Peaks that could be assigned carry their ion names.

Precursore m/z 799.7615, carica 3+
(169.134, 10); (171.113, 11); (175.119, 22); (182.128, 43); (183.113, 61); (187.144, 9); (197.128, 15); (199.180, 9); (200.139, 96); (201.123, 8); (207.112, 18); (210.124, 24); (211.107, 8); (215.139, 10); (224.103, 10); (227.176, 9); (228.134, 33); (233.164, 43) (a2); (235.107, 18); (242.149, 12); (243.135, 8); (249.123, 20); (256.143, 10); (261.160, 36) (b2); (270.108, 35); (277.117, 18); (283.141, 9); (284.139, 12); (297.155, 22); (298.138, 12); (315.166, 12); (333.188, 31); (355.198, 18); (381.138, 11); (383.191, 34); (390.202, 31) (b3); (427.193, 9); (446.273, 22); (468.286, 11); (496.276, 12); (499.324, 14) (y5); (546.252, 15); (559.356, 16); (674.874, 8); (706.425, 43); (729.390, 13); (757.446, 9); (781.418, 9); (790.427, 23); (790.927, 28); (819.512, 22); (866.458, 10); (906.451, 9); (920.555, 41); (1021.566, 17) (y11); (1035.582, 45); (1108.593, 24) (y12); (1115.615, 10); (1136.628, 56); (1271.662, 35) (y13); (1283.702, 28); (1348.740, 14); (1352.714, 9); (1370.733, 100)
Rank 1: LFELQPGDLIYSGT(-h2o)PEGVGPVVK
Match confidence: 25%
Alternative assignments: LFELQPGDLIYSGTPE(-h2o)GVGPVVK, probability 10%; anything else, probability 65%
Same sequence; the site is what is uncertain.
Precursor neutral mass: 2396.263 Da

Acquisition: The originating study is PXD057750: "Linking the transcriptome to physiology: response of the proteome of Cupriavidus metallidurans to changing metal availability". Organism: Cupriavidus metallidurans CH34. Sample conditions: medium: Tris-buffered mineral salt medium with sodium gluconate. Digestion: trypsin. Spectra were recorded on Orbitrap Exploris 480 using HCD fragmentation.